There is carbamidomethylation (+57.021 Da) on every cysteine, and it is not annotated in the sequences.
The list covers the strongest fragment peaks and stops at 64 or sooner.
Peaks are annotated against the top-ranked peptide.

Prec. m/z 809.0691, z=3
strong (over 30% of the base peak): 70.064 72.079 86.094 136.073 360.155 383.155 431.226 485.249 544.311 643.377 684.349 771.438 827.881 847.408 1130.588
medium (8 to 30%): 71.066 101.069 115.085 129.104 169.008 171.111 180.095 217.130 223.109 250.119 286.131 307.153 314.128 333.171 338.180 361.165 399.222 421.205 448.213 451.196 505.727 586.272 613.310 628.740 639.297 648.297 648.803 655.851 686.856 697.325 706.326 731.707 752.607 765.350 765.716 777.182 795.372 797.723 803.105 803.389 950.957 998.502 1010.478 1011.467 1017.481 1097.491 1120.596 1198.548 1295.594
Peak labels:
imm(P) 70.064
imm(Y) 136.073
b7 771.438
y6 847.408
b5 544.311
y3 485.249
internal-PFD 360.155
imm(V) 72.079
imm(L/I) 86.094
y13++ 827.881
b6 643.377
b10 1130.588
internal-PSFV 431.226
y5 684.349
y8 1097.491
y4 613.310
y10++ M+1 648.803
y10++ 648.297
y10 1295.594
prec-NH3+++ 803.389
y7 1010.478
y9 1198.548
y4++ 307.153
y2 338.180
y10-H2O++ 639.297
Suggested sequence: LPSFVVQPFDPTSYYAQFYR
Estimated probability: 0.99
Lower-ranked matches: none
Modified residues: none
Molecular formula: C118H161N25O31
Calculated mass: 2424.1790 Da
Matched intensity: 60%
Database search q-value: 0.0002
From protein: GBF-interacting protein 1 N-terminal domain-containing protein (L484_004857, W9QMQ8)
Neutral mass: 2424.185 Da

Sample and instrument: Species of origin: Morus alba. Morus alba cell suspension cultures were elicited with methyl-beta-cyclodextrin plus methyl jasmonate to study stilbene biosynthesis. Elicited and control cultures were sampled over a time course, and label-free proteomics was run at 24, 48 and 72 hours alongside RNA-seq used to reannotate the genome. Conditions of this sample: material: suspension culture cells; extract: total protein, phenol extraction, tryptic digest. Digestion enzyme: trypsin. For these measurements the instrument was 6550 iFunnel Q-TOF LC/MS and fragmentation was done by CID.